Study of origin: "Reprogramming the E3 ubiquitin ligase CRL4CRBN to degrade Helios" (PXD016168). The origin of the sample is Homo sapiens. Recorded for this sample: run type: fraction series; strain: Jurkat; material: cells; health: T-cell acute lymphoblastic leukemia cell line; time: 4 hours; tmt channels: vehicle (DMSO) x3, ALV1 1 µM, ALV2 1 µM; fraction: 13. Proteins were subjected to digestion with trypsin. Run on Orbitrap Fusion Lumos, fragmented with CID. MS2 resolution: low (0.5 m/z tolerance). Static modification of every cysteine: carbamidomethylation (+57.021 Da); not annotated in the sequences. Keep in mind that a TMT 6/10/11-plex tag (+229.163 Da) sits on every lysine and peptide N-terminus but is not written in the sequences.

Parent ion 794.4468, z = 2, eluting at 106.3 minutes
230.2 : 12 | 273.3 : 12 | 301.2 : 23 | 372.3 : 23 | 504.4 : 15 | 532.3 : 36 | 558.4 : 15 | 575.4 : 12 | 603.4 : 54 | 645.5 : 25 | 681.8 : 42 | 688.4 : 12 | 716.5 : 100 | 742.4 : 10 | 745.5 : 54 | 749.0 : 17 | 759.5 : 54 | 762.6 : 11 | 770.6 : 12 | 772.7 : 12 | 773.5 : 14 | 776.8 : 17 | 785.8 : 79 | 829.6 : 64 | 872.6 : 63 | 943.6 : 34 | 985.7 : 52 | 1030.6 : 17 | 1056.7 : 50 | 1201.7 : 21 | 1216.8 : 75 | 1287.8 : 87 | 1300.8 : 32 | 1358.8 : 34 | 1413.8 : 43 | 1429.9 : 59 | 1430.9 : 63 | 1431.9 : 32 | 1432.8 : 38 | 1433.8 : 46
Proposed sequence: AACALLNSGGGVIR
Match probability: 0.99
Modified residues: only the fixed ones
Theoretical neutral mass: 1586.8766 Da
Matched intensity: 69%
Bond coverage: 11 of 13
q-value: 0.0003
Protein match: Schlafen family member 11 (SLFN11, Q7Z7L1)
Assignments:
273.3	a1
301.2	b1
372.3	b2
504.4	a3
532.3	b3
558.4	y6
575.4	a4
603.4	b4
645.5	y7
688.4	a5
716.5	b5
742.4	y8-NH3
759.5	y8
785.8	parent-H2O++
829.6	b6
872.6	y9
943.6	b7
985.7	y10
1030.6	b8
1056.7	y11
1201.7	b11
1216.8	y12
1287.8	y13
1300.8	b12
1413.8	b13